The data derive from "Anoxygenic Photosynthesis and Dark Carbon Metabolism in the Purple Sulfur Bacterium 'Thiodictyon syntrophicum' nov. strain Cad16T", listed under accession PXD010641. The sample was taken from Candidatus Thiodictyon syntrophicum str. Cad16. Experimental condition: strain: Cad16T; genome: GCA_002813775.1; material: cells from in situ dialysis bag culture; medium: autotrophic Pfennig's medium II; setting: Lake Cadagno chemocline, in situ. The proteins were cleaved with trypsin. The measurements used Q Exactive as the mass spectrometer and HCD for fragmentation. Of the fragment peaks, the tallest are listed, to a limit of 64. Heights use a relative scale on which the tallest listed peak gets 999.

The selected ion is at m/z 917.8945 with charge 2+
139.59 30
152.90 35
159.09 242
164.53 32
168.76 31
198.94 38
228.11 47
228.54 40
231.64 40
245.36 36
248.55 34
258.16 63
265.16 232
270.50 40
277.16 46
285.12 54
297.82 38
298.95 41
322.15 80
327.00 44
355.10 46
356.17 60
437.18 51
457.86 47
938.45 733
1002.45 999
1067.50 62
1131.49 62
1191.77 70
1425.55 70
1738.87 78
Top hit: AGSWSNTEPPANWDM[+15.9949]R (probable)
Formula: C78H111N23O27S
Monoisotopic mass: 1833.7740 Da
Intensity explained: 63%
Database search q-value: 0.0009
Species: Candidatus Thiodictyon
Fragment matches:
139.59 30 ?
152.90 35 ?
159.09 242 immonium W
164.53 32 ?
168.76 31 ?
198.94 38 ?
228.11 47 ?
228.54 40 ?
231.64 40 ?
245.36 36 ?
248.55 34 ?
258.16 63 y2-CH4SO
265.16 232 ?
270.50 40 ?
277.16 46 ?
285.12 54 ?
297.82 38 ?
298.95 41 ?
322.15 80 y2
327.00 44 ?
355.10 46 ?
356.17 60 ?
437.18 51 y3
457.86 47 ?
938.45 733 y8-CH4SO
1002.45 999 y8
1067.50 62 ?
1131.49 62 y9
1191.77 70 ?
1425.55 70 ?
1738.87 78 ?